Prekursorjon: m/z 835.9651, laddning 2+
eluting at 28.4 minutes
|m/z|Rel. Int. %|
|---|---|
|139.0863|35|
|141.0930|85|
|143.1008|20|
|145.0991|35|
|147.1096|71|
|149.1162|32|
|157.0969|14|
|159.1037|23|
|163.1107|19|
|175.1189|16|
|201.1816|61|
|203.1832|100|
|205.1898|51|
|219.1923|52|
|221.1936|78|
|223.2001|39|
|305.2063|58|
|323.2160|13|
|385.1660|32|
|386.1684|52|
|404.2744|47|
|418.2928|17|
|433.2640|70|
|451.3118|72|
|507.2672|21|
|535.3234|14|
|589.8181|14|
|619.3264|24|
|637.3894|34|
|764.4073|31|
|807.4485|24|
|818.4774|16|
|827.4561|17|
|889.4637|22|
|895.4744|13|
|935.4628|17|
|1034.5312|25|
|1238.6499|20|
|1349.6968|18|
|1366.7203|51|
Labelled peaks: 451.3118 y_1, 433.2640 b_1, 305.2063 whole tag, 637.3894 y_2, 1034.5312 b_8, 619.3264 b_3, 1238.6499 y_9, 935.4628 b_7
Peptide call: (+304.21)-QGEGGTTVWK(+304.21)
Confidence in the match: very high, 99%
Not ruled out: none
Modified residues: an iTRAQ 8-plex tag on the N-terminus and an iTRAQ 8-plex tag on K10; Chemical formula: C60[13C]14H119N19[15N]2O22; Monoisotopic mass: 1669.9249 Da; Precursor mass error: -5.5 ppm; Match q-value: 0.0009; Species: Penaeus vannamei

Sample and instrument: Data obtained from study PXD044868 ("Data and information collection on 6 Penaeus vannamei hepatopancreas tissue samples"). The sample was sourced from Penaeus vannamei. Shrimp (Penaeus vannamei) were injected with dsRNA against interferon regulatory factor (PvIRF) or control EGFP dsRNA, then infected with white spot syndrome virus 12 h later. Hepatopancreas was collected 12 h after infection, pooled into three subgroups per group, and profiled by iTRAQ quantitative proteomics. enzyme=trypsin. Spectrometer: Q Exactive HF.